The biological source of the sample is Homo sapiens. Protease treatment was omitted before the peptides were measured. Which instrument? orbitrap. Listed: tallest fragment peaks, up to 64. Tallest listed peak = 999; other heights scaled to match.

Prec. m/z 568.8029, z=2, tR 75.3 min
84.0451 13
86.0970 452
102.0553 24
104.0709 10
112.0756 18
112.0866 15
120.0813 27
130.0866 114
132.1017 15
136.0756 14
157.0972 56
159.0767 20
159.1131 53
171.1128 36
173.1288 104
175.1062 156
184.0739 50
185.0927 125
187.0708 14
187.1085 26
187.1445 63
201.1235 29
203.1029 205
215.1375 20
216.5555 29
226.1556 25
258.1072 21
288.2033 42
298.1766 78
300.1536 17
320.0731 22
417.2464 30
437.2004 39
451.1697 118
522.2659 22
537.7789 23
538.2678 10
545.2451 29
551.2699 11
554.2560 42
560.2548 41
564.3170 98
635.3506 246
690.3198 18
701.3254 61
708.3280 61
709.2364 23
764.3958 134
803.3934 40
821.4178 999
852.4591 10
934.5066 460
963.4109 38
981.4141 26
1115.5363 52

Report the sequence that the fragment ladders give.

The uncharged mass of the precursor at m/z 568.8029 (2+) is 1135.591 Da.

y ladder from the C-terminus, baseline water + proton = 19.018:
y1 132.1017: +113.0839 = L/I
y2 288.2033: +156.1016 = R
y3 417.2464: +129.0431 = E
y4 564.3170: +147.0706 = F
y5 635.3506: +71.0336 = A
y6 764.3958: +129.0452 = E
y7 821.4178: +57.0220 = G
y8 934.5066: +113.0888 = L/I
Last y -> MH+ (whole peptide): 202.09 = possibly A + M, or C + V, or T + T

That gives <202.09>LGEAFERL; these steps do not settle the rest. L stands for leucine or isoleucine, which have the same mass.

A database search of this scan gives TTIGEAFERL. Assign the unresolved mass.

TT accounts for the 202.09 gap (calc. 202.095).
Peptide mass: 1135.587 Da (calculated).

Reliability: near certain, 99%
Fragment matches: 84.0451: Imm-E-H2O, 86.0970: Imm-L/I, 102.0553: Imm-E, 112.0866: Imm-R-NH3, 120.0813: Imm-F, 132.1017: y1+, 159.0767: int. GE-CO, 171.1128: int. IG, 175.1062: a2+, 185.0927: b2-H2O+, 187.0708: int. GE, 187.1445: int. TI-CO, 203.1029: b2+, 215.1375: int. TI, 258.1072: int. GEA, 288.2033: y2+, 298.1766: b3-H2O+, 300.1536: int. IGE, 417.2464: y3+, 564.3170: y4+, 635.3506: y5+, 764.3958: y6+, 821.4178: y7+, 934.5066: y8+